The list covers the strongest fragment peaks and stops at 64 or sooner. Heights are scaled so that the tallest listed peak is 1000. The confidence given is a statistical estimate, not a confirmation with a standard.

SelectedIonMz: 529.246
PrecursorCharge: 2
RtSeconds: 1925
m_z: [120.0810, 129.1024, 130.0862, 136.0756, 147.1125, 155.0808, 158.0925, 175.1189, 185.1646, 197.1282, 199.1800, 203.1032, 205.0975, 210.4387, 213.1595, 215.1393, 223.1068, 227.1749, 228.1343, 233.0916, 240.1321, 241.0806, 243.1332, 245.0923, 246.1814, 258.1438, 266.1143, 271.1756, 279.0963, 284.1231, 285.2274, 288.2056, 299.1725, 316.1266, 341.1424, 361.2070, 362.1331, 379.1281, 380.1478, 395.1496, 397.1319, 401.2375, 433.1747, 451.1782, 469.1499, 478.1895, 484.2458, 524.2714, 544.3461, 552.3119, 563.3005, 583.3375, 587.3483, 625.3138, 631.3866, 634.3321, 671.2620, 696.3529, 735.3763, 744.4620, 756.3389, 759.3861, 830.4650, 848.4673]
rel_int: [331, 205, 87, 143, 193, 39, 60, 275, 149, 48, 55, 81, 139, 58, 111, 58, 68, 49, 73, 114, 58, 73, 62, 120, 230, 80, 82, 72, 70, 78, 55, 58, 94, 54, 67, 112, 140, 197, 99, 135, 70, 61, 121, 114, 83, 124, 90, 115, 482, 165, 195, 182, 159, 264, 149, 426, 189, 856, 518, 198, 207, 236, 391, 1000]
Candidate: [+27.9949]-GFEATYDVK
Chance of being right: 85%
Alternative assignments: something unlisted (15%)
Calculated monoisotopic mass: 1056.4764 Da
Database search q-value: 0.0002
Neutral mass: 1056.477 Da
Order not shown by the fragments: G1-F2
Ion assignments: 147.1125 y1; 246.1814 y2; 361.2070 y3; 524.2714 y4; 625.3138 y5; 696.3529 y6; 233.0916 b2; 362.1331 b3; 433.1747 b4; 129.1024 y1-H2O; 130.0862 y1-NH3; 205.0975 a2; 451.1782 internal ATYD; 120.0810 immonium F; 136.0756 immonium Y

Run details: Sample species: Chlamydomonas reinhardtii. Sample details: material: cells, membrane-enriched pellet; treatment: control (UV-B blocked); time: 16 h; medium: High Salt Medium. The proteins had been digested by trypsin. Tandem mass spectra were obtained on Q Exactive HF.